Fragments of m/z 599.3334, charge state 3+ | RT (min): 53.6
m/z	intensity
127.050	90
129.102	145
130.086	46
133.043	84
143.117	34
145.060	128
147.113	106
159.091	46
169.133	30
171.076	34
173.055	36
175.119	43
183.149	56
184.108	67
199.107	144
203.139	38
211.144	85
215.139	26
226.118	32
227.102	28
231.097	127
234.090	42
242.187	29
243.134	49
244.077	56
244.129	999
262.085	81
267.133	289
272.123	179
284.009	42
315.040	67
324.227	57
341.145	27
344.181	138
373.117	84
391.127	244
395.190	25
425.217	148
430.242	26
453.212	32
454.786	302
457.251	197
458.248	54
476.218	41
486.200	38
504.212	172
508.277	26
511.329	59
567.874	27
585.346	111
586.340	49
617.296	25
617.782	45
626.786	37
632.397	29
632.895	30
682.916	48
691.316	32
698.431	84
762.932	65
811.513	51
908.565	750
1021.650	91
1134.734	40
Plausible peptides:
#1 [+57.0215]-DVC[+57.0215]TELLPLIKPQGR | 70%
#2 D[+57.0215]VC[+57.0215]TELLPLIKPQGR | 15%
Localization is not certain.
Source protein: Carbonyl reductase [NADPH] 1 (CBR1, P16152)
What each peak is for the first candidate:
244.129 → a2
908.565 → y8
454.786 → y8^2
391.127 → C[+57.0215]TE internal
457.251 → y4
272.123 → b2
504.212 → C[+57.0215]TEL internal
344.181 → TEL internal
145.060 → a1
231.097 → TE internal
585.346 → y5
1021.650 → y9
211.144 → LP internal
373.117 → C[+57.0215]TE-H2O internal
133.043 → imm C(cam)
698.431 → y6
262.085 → C[+57.0215]T internal
762.932 → y13^2
511.329 → y9^2
324.227 → LLP internal
244.077 → C[+57.0215]T-H2O internal
183.149 → LP-CO internal
811.513 → y7
243.134 → EL internal
682.916 → y12^2
175.119 → y1
234.090 → C[+57.0215]T-CO internal
1134.734 → y10
173.055 → b1
226.118 → PQ internal
632.895 → y11^2 isotope
242.187 → IK internal
632.397 → y11^2
567.874 → y10^2
215.139 → EL-CO internal

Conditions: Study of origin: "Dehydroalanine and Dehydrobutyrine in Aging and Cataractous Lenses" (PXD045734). The specimen is from Homo sapiens. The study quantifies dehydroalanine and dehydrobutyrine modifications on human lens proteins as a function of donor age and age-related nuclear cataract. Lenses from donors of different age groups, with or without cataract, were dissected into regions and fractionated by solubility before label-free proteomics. The sample: material: lens fiber cells; extract: urea-insoluble fraction; lens region: cortex. Digestion protease: trypsin. Acquired on Q Exactive with HCD.